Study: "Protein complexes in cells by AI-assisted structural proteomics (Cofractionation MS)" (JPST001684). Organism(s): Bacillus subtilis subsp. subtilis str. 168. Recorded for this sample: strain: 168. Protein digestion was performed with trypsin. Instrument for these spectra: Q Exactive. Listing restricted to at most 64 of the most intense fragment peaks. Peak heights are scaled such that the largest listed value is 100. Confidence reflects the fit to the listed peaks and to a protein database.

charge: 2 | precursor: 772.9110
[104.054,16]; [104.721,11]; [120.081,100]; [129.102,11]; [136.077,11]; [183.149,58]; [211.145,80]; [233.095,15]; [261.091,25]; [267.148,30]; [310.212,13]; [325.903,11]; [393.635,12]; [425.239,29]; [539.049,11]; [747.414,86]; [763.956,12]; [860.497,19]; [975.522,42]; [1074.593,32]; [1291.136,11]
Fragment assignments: 747.414 is y7, 860.497 is y8 +L, 975.522 is y9 +D, 1074.593 is y10 +V, 261.091 is b2 +ME, 233.095 is a2, 183.149 is int(PL-CO), 211.145 is int(PL), 310.212 is int(PLV), 425.239 is int(PLVD), 104.054 is M immonium, 120.081 is F immonium
Peptide call: MEPLVDLPALFSGR (prob. 90%)
Formula: C70H113N17O20S; Matched intensity: 81%; Source protein: Cytochrome c biogenesis protein ResC (resC, P35162); Position in protein: 238-251; Precursor neutral mass: 1543.807 Da